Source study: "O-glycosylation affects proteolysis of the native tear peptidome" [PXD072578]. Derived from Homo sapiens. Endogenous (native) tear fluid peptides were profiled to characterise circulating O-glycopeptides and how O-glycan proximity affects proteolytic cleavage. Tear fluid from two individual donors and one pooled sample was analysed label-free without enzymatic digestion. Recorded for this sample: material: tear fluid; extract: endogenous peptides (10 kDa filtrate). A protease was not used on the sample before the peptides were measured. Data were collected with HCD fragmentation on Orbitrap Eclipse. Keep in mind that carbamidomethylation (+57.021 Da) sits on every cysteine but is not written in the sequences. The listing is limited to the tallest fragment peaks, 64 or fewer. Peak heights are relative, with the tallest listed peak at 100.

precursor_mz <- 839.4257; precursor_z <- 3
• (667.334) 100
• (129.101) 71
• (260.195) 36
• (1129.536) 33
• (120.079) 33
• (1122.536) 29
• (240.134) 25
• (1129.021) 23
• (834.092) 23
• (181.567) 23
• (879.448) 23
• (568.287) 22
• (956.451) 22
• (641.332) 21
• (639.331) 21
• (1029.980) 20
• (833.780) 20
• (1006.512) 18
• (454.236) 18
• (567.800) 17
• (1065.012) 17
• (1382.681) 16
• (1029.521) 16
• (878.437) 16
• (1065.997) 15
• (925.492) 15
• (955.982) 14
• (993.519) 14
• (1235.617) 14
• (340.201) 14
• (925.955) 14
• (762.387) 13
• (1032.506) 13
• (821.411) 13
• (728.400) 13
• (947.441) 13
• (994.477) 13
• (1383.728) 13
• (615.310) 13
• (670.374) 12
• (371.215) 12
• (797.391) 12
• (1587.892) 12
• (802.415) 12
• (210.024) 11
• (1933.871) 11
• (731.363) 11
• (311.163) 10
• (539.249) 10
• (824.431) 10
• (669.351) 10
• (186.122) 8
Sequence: KGMHGGVPGGKQFIENGSEFAQKL
ID confidence: secure
Mods: none; Formula: C111H174N32O33S; Theoretical neutral mass: 2515.2642 Da; Error: -3.5 ppm; Bonds covered: 12 of 23; Organism: Homo sapiens; Observed mass: 2515.255 Da
Interpreted peaks: 667.334 [b7], 260.195 [y2], 120.079 [F immonium], 1122.536 [y10], 879.448 [y8], 641.332 [b13++], 1006.512 [b11], 567.800 [b12++], 1065.012 [b21++], 1382.681 [y12], 878.437 [b10], 925.492 [y17++], 993.519 [y9], 1235.617 [y11], 762.387 [b15++], 821.411 [b9], 947.441 [b19-NH3++], 186.122 [b2]